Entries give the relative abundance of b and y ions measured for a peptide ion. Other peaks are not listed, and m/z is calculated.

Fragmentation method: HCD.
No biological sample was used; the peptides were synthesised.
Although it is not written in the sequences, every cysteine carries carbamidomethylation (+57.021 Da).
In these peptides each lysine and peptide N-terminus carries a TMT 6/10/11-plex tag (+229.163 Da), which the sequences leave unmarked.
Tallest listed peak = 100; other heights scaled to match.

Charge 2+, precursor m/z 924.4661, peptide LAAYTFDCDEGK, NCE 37
#1 MZ=343.254|INT=92 = b1
#2 MZ=376.276|INT=26 = y1
#3 MZ=414.291|INT=100 = b2
#4 MZ=433.297|INT=59 = y2
#5 MZ=485.328|INT=95 = b3
#6 MZ=562.340|INT=71 = y3
#7 MZ=648.392|INT=47 = b4
#8 MZ=677.367|INT=16 = y4
#9 MZ=749.440|INT=27 = b5
#10 MZ=837.397|INT=50 = y5
#11 MZ=896.508|INT=6 = b6
#12 MZ=952.424|INT=26 = y6
#13 MZ=1011.535|INT=31 = b7
#14 MZ=1099.493|INT=22 = y7
#15 MZ=1171.566|INT=3 = b8
#16 MZ=1200.540|INT=24 = y8
#17 MZ=1286.592|INT=18 = b9
#18 MZ=1363.604|INT=17 = y9
#19 MZ=1415.635|INT=7 = b10
#20 MZ=1434.641|INT=13 = y10
#21 MZ=1472.656|INT=3 = b11
#22 MZ=1505.678|INT=17 = y11

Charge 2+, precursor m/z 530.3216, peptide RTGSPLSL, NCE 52
#1 MZ=132.102|INT=100 = y1
#2 MZ=219.134|INT=47 = y2
#3 MZ=316.190|INT=61 = b4^2
#4 MZ=364.716|INT=52 = b5^2
#5 MZ=386.271|INT=30 = b1
#6 MZ=421.258|INT=6 = b6^2
#7 MZ=429.271|INT=3 = y4
#8 MZ=487.319|INT=14 = b2
#9 MZ=544.340|INT=29 = b3
#10 MZ=631.372|INT=27 = b4
#11 MZ=728.425|INT=13 = b5

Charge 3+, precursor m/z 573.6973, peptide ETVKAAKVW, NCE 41
#1 MZ=205.097|INT=10 = y1
#2 MZ=331.215|INT=38 = y3^2
#3 MZ=359.213|INT=69 = b1
#4 MZ=402.252|INT=4 = y5^2
#5 MZ=458.797|INT=33 = b4^2
#6 MZ=460.260|INT=59 = b2
#7 MZ=494.316|INT=30 = b5^2
#8 MZ=529.834|INT=50 = b6^2
#9 MZ=559.329|INT=41 = b3
#10 MZ=580.881|INT=17 = y6^2
#11 MZ=630.416|INT=100 = y7^2
#12 MZ=661.423|INT=36 = y3
#13 MZ=680.939|INT=65 = y8^2
#14 MZ=732.461|INT=52 = y4
#15 MZ=803.498|INT=59 = y5
#16 MZ=916.587|INT=14 = b4
#17 MZ=987.624|INT=10 = b5
#18 MZ=1058.661|INT=12 = b6
#19 MZ=1160.756|INT=9 = y6

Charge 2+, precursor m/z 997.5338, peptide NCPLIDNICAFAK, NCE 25
#1 MZ=344.213|INT=25 = b1
#2 MZ=376.276|INT=43 = y1
#3 MZ=447.313|INT=28 = y2
#4 MZ=504.244|INT=77 = b2
#5 MZ=594.381|INT=20 = y3
#6 MZ=601.297|INT=4 = b3
#7 MZ=665.418|INT=12 = y4
#8 MZ=714.381|INT=25 = b4
#9 MZ=745.916|INT=7 = y11^2
#10 MZ=825.449|INT=34 = y5
#11 MZ=825.931|INT=17 = y12^2
#12 MZ=827.465|INT=40 = b5
#13 MZ=938.533|INT=13 = y6
#14 MZ=942.492|INT=100 = b6
#15 MZ=1052.576|INT=92 = y7
#16 MZ=1056.535|INT=14 = b7
#17 MZ=1167.603|INT=47 = y8
#18 MZ=1169.619|INT=21 = b8
#19 MZ=1280.687|INT=18 = y9
#20 MZ=1329.649|INT=9 = b9
#21 MZ=1393.771|INT=3 = y10
#22 MZ=1400.686|INT=13 = b10
#23 MZ=1490.824|INT=52 = y11
#24 MZ=1547.755|INT=14 = b11
#25 MZ=1618.792|INT=20 = b12
#26 MZ=1650.854|INT=13 = y12

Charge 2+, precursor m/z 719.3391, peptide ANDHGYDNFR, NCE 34
#1 MZ=175.119|INT=20 = y1
#2 MZ=301.207|INT=12 = b1
#3 MZ=322.187|INT=6 = y2
#4 MZ=362.682|INT=6 = b5^2
#5 MZ=415.250|INT=8 = b2
#6 MZ=436.230|INT=61 = y3
#7 MZ=501.728|INT=10 = b7^2
#8 MZ=530.277|INT=100 = b3
#9 MZ=551.257|INT=3 = y4
#10 MZ=558.749|INT=14 = b8^2
#11 MZ=569.239|INT=4 = y9^2
#12 MZ=632.283|INT=9 = b9^2
#13 MZ=667.336|INT=10 = b4
#14 MZ=724.358|INT=5 = b5
#15 MZ=771.342|INT=12 = y6
#16 MZ=887.421|INT=5 = b6
#17 MZ=908.401|INT=92 = y7
#18 MZ=1002.448|INT=35 = b7
#19 MZ=1023.428|INT=4 = y8
#20 MZ=1116.491|INT=6 = b8
#21 MZ=1137.471|INT=7 = y9
#22 MZ=1263.559|INT=9 = b9

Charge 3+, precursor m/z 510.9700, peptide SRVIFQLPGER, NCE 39
#1 MZ=175.119|INT=66 = y1
#2 MZ=229.622|INT=17 = y4^2
#3 MZ=237.155|INT=28 = b2^2
#4 MZ=286.690|INT=3 = b3^2
#5 MZ=343.232|INT=7 = b4^2
#6 MZ=361.183|INT=10 = y3
#7 MZ=416.766|INT=10 = b5^2
#8 MZ=458.236|INT=100 = y4
#9 MZ=480.795|INT=90 = b6^2
#10 MZ=537.337|INT=45 = b7^2
#11 MZ=571.320|INT=24 = y5
#12 MZ=585.863|INT=7 = b8^2
#13 MZ=614.374|INT=21 = b9^2
#14 MZ=678.896|INT=24 = b10^2
#15 MZ=699.378|INT=14 = y6
#16 MZ=832.524|INT=7 = b5
#17 MZ=846.447|INT=17 = y7
#18 MZ=959.531|INT=7 = y8
#19 MZ=960.583|INT=10 = b6
#20 MZ=1058.599|INT=3 = y9
#21 MZ=1073.667|INT=3 = b7

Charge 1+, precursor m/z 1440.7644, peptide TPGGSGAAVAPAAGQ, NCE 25
#1 MZ=331.218|INT=6 = b1
#2 MZ=443.225|INT=10 = y5
#3 MZ=485.292|INT=2 = b3
#4 MZ=514.262|INT=8 = y6
#5 MZ=542.314|INT=1 = b4
#6 MZ=613.330|INT=1 = y7
#7 MZ=629.346|INT=4 = b5
#8 MZ=686.367|INT=2 = b6
#9 MZ=757.404|INT=11 = b7
#10 MZ=812.426|INT=1 = y10
#11 MZ=828.441|INT=18 = b8
#12 MZ=927.510|INT=57 = b9
#13 MZ=998.547|INT=100 = b10
#14 MZ=1110.554|INT=50 = y14
#15 MZ=1166.637|INT=10 = b12
#16 MZ=1237.674|INT=16 = b13
#17 MZ=1294.695|INT=9 = b14

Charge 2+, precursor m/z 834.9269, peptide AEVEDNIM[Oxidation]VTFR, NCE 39
#1 MZ=175.119|INT=57 = y1
#2 MZ=301.207|INT=42 = b1
#3 MZ=322.187|INT=33 = y2
#4 MZ=423.235|INT=12 = y3
#5 MZ=430.250|INT=86 = b2
#6 MZ=522.303|INT=15 = y4
#7 MZ=529.318|INT=40 = b3
#8 MZ=658.361|INT=34 = b4
#9 MZ=773.388|INT=100 = b5
#10 MZ=887.431|INT=94 = b6
#11 MZ=1000.515|INT=17 = b7
#12 MZ=1147.550|INT=1 = b8

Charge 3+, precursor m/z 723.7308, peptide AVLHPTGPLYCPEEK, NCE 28
#1 MZ=325.713|INT=11 = b4^2
#2 MZ=366.210|INT=19 = y4^2
#3 MZ=376.276|INT=14 = y1
#4 MZ=424.763|INT=20 = b6^2
#5 MZ=446.226|INT=11 = y5^2
#6 MZ=453.274|INT=20 = b7^2
#7 MZ=501.800|INT=7 = b8^2
#8 MZ=513.360|INT=19 = b3
#9 MZ=558.342|INT=46 = b9^2
#10 MZ=632.826|INT=10 = y8^2
#11 MZ=634.361|INT=9 = y3
#12 MZ=639.874|INT=48 = b10^2
#13 MZ=650.419|INT=47 = b4
#14 MZ=661.337|INT=8 = y9^2
#15 MZ=719.889|INT=88 = b11^2
#16 MZ=731.414|INT=100 = y4
#17 MZ=760.387|INT=43 = y11^2
#18 MZ=848.519|INT=5 = b6
#19 MZ=891.444|INT=41 = y5
#20 MZ=1054.508|INT=24 = y6
#21 MZ=1264.645|INT=6 = y8
#22 MZ=1321.666|INT=9 = y9

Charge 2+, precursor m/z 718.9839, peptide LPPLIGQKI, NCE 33
#1 MZ=343.254|INT=82 = b1
#2 MZ=440.307|INT=4 = b2
#3 MZ=489.360|INT=3 = y2
#4 MZ=499.334|INT=6 = y7^2
#5 MZ=547.860|INT=100 = y8^2
#6 MZ=617.418|INT=2 = y3
#7 MZ=650.444|INT=2 = b4
#8 MZ=653.437|INT=4 = b8^2
#9 MZ=674.440|INT=10 = y4
#10 MZ=763.528|INT=2 = b5
#11 MZ=787.524|INT=4 = y5
#12 MZ=900.608|INT=2 = y6
#13 MZ=997.661|INT=5 = y7
#14 MZ=1094.714|INT=42 = y8